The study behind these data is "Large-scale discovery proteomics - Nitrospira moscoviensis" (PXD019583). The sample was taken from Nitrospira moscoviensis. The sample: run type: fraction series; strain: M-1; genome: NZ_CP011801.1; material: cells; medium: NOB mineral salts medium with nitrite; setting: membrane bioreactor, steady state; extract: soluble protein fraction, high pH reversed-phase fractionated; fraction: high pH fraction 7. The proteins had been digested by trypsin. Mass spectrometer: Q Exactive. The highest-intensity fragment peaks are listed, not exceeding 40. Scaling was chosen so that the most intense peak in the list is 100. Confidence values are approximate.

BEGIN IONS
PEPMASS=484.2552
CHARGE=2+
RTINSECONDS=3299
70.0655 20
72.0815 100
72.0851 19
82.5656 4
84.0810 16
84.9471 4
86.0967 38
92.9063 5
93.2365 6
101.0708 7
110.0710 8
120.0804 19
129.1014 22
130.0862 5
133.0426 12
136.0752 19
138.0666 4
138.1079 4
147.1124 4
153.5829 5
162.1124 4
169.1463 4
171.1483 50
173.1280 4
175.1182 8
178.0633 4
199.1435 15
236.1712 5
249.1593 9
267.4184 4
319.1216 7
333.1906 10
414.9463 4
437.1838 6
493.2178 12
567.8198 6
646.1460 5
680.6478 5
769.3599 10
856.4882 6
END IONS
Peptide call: VVYLC[Carbamidomethyl]WK, very high
Formula: C47H70N10O10S
Monoisotopic mass: 966.4997 Da
Precursor error: -4.0 ppm
Explained intensity: 64%
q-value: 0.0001
Protein match: DUF2203 domain-containing protein (NITMOv2_0818, A0A0K2G8G6)
Location: 105-111
Organism: Nitrospira moscoviensis
Neutral mass: 966.496 Da
Order taken from the database: Y3-L4
Peak annotations: immonium V = 72.0815; immonium K-NH3 = 84.0810; immonium L/I = 86.0967; y1-H2O = 129.1014; y1-NH3 = 130.0862; immonium C(cam) = 133.0426; immonium Y = 136.0752; y1 = 147.1124; a2 = 171.1483; b2 = 199.1435; y2 = 333.1906; int YLC[Carbamidomethyl] = 437.1838; y3 = 493.2178; y5 = 769.3599